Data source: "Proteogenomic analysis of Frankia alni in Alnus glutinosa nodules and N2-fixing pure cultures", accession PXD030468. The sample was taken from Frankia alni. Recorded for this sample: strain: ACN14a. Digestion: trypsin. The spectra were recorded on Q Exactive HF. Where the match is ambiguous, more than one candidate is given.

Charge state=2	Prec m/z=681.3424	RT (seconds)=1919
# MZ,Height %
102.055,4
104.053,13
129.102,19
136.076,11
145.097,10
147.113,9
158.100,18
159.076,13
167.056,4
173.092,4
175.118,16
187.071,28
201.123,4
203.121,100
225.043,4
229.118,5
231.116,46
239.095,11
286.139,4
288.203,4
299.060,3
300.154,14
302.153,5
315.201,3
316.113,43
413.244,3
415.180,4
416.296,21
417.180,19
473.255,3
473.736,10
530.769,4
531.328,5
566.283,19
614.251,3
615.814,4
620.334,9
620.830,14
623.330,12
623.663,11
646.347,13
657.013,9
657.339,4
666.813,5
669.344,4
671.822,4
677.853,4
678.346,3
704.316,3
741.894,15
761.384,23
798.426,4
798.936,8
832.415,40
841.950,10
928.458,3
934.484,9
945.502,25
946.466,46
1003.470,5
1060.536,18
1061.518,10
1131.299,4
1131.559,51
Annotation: y1 +K = 147.113, y3 +LR = 416.296, y4 +D = 531.328, y5 +D = 646.347, y6 +D = 761.384, y7 +A = 832.415, y8 +L = 945.502, y8^2+ = 473.255, y9 +D = 1060.536, y9^2+ = 530.769, y10 +A = 1131.559, y10^2+ = 566.283, y11^2+ +V = 615.814, b2 +MV = 231.116, b3 +A = 302.153, b4 +D = 417.180, y1-H2O = 129.102, y8-NH3 = 928.458, a2 = 203.121, internal AD-CO = 159.076, internal AD = 187.071, internal DL-CO = 201.123, internal DL = 229.118, internal VAD = 286.139, internal ADL = 300.154, internal DLAD = 415.180, M immonium = 104.053
Call: MVADLADDDLRK
Est. probability: 99%
Chemical formula: C56H96N16O21S; Calculated monoisotopic mass: 1360.6657 Da; Explained intensity: 60%; Bonds covered: 10 of 11; From protein: Pyruvate dehydrogenase E1 component (aceE, Q0RFQ0); Protein positions: 367-378; Species: Frankia alni